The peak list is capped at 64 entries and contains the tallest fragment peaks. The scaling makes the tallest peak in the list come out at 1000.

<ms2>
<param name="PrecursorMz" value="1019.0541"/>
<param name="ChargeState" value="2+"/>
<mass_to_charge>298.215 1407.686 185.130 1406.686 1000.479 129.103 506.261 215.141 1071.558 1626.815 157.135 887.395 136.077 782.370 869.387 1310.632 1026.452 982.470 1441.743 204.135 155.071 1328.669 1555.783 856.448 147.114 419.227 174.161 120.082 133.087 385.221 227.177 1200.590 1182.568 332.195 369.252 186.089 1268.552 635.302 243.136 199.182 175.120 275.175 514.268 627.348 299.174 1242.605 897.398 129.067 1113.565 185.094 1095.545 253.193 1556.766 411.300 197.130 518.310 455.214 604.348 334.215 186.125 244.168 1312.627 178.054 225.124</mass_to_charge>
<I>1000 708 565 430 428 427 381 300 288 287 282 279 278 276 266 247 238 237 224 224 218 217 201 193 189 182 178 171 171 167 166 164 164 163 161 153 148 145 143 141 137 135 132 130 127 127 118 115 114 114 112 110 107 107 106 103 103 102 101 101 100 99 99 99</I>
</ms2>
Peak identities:
ion	m/z
y1	147.11
y3	385.22
y4	514.27
y5	627.35
y7	856.45
y9	1071.56
y10	1200.59
y11	1328.67
y12	1441.74
y13	1555.78
y14	1626.82
b2	185.13
b3	298.22
b4	411.30
y1-H2O	129.10
y10-H2O	1182.57
y11-H2O	1310.63
a2	157.14
internal-LAN	299.17
Suggested sequence: AILLANLQESQTQLEHTK
How sure: 0.99
Runners-up: none
Modified residues: none
Molecular formula: C88H149N25O30
Theoretical neutral mass: 2036.0902 Da
Mass error: +1.7 ppm
Intensity explained: 38%
Bond coverage: 13 of 17
From protein: Protein bicaudal D homolog 1 (BICD1, Q96G01)
Organism: Homo sapiens

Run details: The sample under study is from Homo sapiens. Proximity-labelling proteomics to find proteins interacting with the Kv1.3 potassium channel in Jurkat T cells. TurboID was fused to the N or C terminus of Kv1.3, or to a C-terminal fusion lacking the PDZ-binding motif, and stably expressed. Biotinylated proteins (streptavidin pull-down) and whole-cell proteomes were compared with untransduced control cells (n=3 per group). Cells labelled with 200 µM biotin for 1 h, lysed in 8 M urea; streptavidin affinity purification or bulk lysate; trypsin/LysC digestion, HLB desalting; Evosep LC (30 samples/day), Q Exactive Plus, label-free DDA. The protein sample was treated with trypsin for digestion. Fragment peaks have been charge-reduced to 1+ wherever their charge could be determined.